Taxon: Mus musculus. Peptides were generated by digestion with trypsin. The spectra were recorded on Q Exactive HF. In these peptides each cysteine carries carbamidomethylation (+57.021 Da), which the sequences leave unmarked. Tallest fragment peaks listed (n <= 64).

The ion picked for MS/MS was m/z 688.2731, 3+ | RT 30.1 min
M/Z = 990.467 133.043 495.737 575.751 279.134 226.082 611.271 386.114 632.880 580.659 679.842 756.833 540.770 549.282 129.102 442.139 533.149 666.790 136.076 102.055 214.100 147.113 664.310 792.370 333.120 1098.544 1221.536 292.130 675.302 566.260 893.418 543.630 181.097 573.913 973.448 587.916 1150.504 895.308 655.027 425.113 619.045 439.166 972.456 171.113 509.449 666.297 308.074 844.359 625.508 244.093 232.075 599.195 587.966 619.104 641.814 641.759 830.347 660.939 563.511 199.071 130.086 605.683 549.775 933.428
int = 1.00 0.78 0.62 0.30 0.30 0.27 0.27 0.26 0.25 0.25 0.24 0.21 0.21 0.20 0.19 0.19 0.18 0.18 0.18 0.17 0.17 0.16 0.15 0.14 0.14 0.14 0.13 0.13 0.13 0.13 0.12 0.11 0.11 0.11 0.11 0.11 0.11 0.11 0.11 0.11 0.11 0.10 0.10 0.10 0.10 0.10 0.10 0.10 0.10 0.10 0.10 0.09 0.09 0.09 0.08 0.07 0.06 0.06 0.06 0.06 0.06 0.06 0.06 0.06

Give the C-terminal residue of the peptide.
Lysine, written K.

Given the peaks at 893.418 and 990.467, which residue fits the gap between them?
Gap of 97.049 observed, consistent with residue mass 97.053 for proline (P).

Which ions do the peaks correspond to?
147.113 = y1+, 549.282 = y4+, 664.310 = y5+, 792.370 = y6+, 893.418 = y7+, 990.467 = y8+, 495.737 = y8++, 1150.504 = y9+, 575.751 = y9++, 1221.536 = y10+, 611.271 = y10++, 675.302 = y11++, 756.833 = y12++, 830.347 = y13++, 244.093 = b2+, 129.102 = y1-H2O+, 130.086 = y1-NH3+, 972.456 = y8-H2O+, 973.448 = y8-NH3+, 666.297 = y11-H2O++, 666.790 = y11-NH3++, 226.082 = b2-H2O+, 386.114 = b3-H2O+, 533.149 = b4-H2O+, 895.308 = b7-H2O+, 102.055 = a1+, 232.075 = internal-AC, 292.130 = internal-YQ, 308.074 = internal-CM(ox), 439.166 = internal-M(ox)YQ, 599.195 = internal-CM(ox)YQ, 133.043 = imm. C(cam), 136.076 = imm. Y

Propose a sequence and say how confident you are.
ENCM(ox)YQACPTQDCNKK
Confidence: high
Also possible: nothing close

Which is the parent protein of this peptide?
Replication protein A 70 kDa DNA-binding subunit (Rpa1, Q8VEE4), residues 483 to 498.

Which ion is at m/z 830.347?
m/z 830.347 = y13++; the last 13 residues (MYQACPTQDCNKK), charge 2+.

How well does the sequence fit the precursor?
Against the calculated m/z of 688.2744, the error is -1.8 ppm.

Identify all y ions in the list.
y1, y4, y5, y6, y7, y8, y9, y10, y11, y12 and y13.